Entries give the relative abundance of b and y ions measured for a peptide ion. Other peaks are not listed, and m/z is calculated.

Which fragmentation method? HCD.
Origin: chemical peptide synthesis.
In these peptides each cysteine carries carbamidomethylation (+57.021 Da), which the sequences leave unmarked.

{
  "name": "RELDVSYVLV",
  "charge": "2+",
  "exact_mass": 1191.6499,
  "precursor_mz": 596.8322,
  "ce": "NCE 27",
  "MZ": [118.086, 231.170, 330.239, 432.217, 481.751, 514.262, 538.293, 613.330, 700.362, 863.426, 962.494, 1075.578],
  "I": [3, 31, 1, 7, 18, 2, 3, 3, 10, 59, 100, 11],
  "label": ["y1", "y2", "y3", "b7(2+)", "b8(2+)", "b4", "b9(2+)", "b5", "b6", "b7", "b8", "b9"]
}

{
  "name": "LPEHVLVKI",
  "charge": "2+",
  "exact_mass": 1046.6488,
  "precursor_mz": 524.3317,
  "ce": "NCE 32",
  "MZ": [132.102, 211.144, 260.197, 340.187, 345.203, 354.742, 359.265, 419.263, 458.784, 467.790, 472.349, 477.246, 571.418, 576.314, 689.398, 708.477, 788.466, 837.519, 916.561, 934.572],
  "I": [11, 8, 35, 3, 2, 8, 6, 4, 13, 100, 7, 8, 6, 40, 32, 12, 42, 14, 5, 23],
  "label": ["y1", "b2", "y2", "b3", "b6(2+)", "y6(2+)", "y3", "y7(2+)", "b8(2+)", "y8(2+)", "y4", "b4", "y5", "b5", "b6", "y6", "b7", "y7", "b8", "y8"]
}

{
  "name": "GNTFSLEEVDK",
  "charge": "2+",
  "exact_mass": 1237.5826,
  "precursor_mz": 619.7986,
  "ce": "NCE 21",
  "MZ": [147.113, 172.072, 262.140, 273.119, 361.208, 420.188, 483.743, 507.220, 534.266, 591.288, 620.304, 732.377, 749.346, 819.409, 966.478, 977.457, 1067.526, 1092.484],
  "I": [6, 23, 18, 38, 10, 12, 5, 8, 37, 4, 91, 43, 2, 100, 59, 5, 35, 5],
  "label": ["y1", "b2", "y2", "b3", "y3", "b4", "y8(2+)", "b5", "y9(2+)", "y10(2+)", "b6", "y6", "b7", "y7", "y8", "b9", "y9", "b10"]
}

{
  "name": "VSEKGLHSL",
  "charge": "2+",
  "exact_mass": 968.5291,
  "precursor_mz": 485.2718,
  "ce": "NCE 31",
  "MZ": [110.071, 132.102, 187.108, 219.134, 327.700, 356.193, 376.208, 392.222, 419.725, 435.738, 526.298, 654.393, 751.410, 783.436, 870.468],
  "I": [24, 19, 45, 56, 14, 49, 47, 21, 35, 100, 45, 43, 35, 44, 95],
  "label": ["imm H", "y1", "b2", "y2", "y6(2+)", "y3", "b7(2+)", "y7(2+)", "b8(2+)", "y8(2+)", "y5", "y6", "b7", "y7", "y8"]
}

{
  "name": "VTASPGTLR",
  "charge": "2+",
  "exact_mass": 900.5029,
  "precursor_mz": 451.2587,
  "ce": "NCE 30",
  "MZ": [175.119, 201.123, 272.160, 288.203, 315.682, 359.193, 446.272, 543.325, 630.357, 701.394, 802.442],
  "I": [7, 28, 21, 1, 6, 3, 6, 63, 37, 100, 35],
  "label": ["y1", "b2", "b3", "y2", "y6(2+)", "b4", "y4", "y5", "y6", "y7", "y8"]
}

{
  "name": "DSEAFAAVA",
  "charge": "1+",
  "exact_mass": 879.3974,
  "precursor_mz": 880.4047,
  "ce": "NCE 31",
  "MZ": [203.066, 332.109, 403.146, 550.214, 621.251, 692.289],
  "I": [15, 47, 100, 27, 70, 62],
  "label": ["b2", "b3", "b4", "b5", "b6", "b7"]
}

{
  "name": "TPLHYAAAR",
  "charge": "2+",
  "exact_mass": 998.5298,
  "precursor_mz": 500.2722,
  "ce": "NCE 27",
  "MZ": [175.119, 199.108, 246.156, 312.192, 317.193, 344.680, 388.230, 401.222, 449.251, 449.748, 551.294, 612.314, 683.351, 688.353, 754.388, 801.437, 825.425, 898.489],
  "I": [11, 22, 3, 16, 7, 100, 32, 51, 22, 98, 100, 7, 3, 96, 3, 46, 4, 4],
  "label": ["y1", "b2", "y2", "b3", "y3", "y6(2+)", "y4", "y7(2+)", "b4", "y8(2+)", "y5", "b5", "b6", "y6", "b7", "y7", "b8", "y8"]
}

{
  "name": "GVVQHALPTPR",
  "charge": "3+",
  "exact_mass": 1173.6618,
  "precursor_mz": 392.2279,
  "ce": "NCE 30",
  "MZ": [157.097, 175.119, 235.640, 272.172, 373.219, 396.230, 452.256, 460.259, 470.272, 500.782, 509.793, 583.356, 592.320, 654.393, 705.404, 791.452],
  "I": [19, 9, 13, 18, 9, 55, 25, 3, 100, 1, 11, 32, 13, 48, 3, 39],
  "label": ["b2", "y1", "y4(2+)", "y2", "y3", "y7(2+)", "b9(2+)", "y8(2+)", "y4", "b10(2+)", "y9(2+)", "y5", "b6", "y6", "b7", "y7"]
}